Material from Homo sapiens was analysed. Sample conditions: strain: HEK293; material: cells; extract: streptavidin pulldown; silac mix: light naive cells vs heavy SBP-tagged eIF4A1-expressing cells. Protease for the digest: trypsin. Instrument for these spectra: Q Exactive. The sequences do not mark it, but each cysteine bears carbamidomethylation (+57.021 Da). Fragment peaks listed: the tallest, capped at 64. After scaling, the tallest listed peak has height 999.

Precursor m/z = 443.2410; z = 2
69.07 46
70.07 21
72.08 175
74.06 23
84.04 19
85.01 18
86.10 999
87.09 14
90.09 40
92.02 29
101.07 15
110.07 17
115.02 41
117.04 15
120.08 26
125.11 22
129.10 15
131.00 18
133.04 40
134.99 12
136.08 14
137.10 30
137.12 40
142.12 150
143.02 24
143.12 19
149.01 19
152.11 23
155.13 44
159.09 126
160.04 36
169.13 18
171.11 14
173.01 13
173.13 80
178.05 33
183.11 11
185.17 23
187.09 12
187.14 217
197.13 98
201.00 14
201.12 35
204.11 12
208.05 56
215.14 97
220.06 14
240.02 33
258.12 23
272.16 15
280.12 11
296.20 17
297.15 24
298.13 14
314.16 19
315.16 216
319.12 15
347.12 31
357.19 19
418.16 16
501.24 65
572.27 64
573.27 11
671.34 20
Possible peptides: {"ITVAWCK[Label:13C(6)15N(2)]": "confident, 99%"}
Modified residues: a heavy SILAC label on K7 | Formula: C34[13C]6H64N8[15N]2O10S | Theoretical neutral mass: 884.4670 Da | Matched intensity: 73% | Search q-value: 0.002 | Protein: DNA topoisomerase 1 (TOP1, P11387) | Position in protein: 728-734 | Protein's organism: Homo sapiens | Measured neutral mass: 884.467 Da | Order not fixed by the main ion series: I1-T2
Fragment assignments:
69.07 46 unassigned
70.07 21 unassigned
72.08 175 imm(V)
74.06 23 imm(T)
84.04 19 unassigned
85.01 18 unassigned
86.10 999 imm(L/I)
87.09 14 unassigned
90.09 40 unassigned
92.02 29 unassigned
101.07 15 unassigned
110.07 17 unassigned
115.02 41 unassigned
117.04 15 unassigned
120.08 26 unassigned
125.11 22 unassigned
129.10 15 unassigned
131.00 18 unassigned
133.04 40 imm(C(cam))
134.99 12 unassigned
136.08 14 unassigned
137.10 30 unassigned
137.12 40 y1-H2O
142.12 150 unassigned
143.02 24 unassigned
143.12 19 internal VA-CO
149.01 19 unassigned
152.11 23 unassigned
155.13 44 y1
159.09 126 imm(W)
160.04 36 unassigned
169.13 18 unassigned
171.11 14 internal VA
173.01 13 unassigned
173.13 80 internal TV-CO
178.05 33 unassigned
183.11 11 internal TV-H2O
185.17 23 unassigned
187.09 12 unassigned
187.14 217 a2
197.13 98 b2-H2O
201.00 14 unassigned
201.12 35 internal TV
204.11 12 unassigned
208.05 56 unassigned
215.14 97 b2
220.06 14 unassigned
240.02 33 unassigned
258.12 23 internal AW
272.16 15 internal TVA
280.12 11 unassigned
296.20 17 b3-H2O
297.15 24 y2-H2O
298.13 14 y2-NH3
314.16 19 unassigned
315.16 216 y2
319.12 15 internal WC-CO
347.12 31 internal WC
357.19 19 internal VAW
418.16 16 internal AWC
501.24 65 y3
572.27 64 y4
573.27 11 unassigned
671.34 20 y5